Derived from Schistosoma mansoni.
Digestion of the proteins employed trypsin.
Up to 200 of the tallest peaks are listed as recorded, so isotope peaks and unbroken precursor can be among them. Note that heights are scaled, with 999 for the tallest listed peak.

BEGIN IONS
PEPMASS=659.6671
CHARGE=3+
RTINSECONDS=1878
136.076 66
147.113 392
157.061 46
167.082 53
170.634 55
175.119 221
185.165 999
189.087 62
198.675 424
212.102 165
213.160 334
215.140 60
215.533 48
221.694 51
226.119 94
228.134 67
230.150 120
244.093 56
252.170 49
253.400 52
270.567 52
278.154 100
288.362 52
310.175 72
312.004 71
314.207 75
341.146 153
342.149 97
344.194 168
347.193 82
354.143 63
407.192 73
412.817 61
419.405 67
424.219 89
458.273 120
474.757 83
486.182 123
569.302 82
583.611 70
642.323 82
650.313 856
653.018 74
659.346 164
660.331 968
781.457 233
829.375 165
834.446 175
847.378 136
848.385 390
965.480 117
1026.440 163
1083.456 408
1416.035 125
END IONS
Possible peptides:
* LVTKNPQIGSSSDPENYK [99%]
Mods: none | Calculated mass: 1975.9851 Da | Explained intensity: 49% | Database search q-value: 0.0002 | Source protein: Putative l-lactate dehydrogenase (G4VRF8) | Organism: Schistosoma mansoni | Neutral mass: 1975.979 Da | Order not shown by the fragments: L1-V2, K4-Q7, S10-D13, P14-E15
Peak labels:
147.113: y1
310.175: y2
424.219: y3
650.313: y5
1026.440: y9
1083.456: y10
213.160: b2
314.207: b3
781.457: b7
407.192: y3-NH3
185.165: a2
212.102: internal NP
226.119: internal PQ
230.150: internal TK
244.093: internal EN
341.146: internal PEN
344.194: internal TKN
136.076: Imm-Y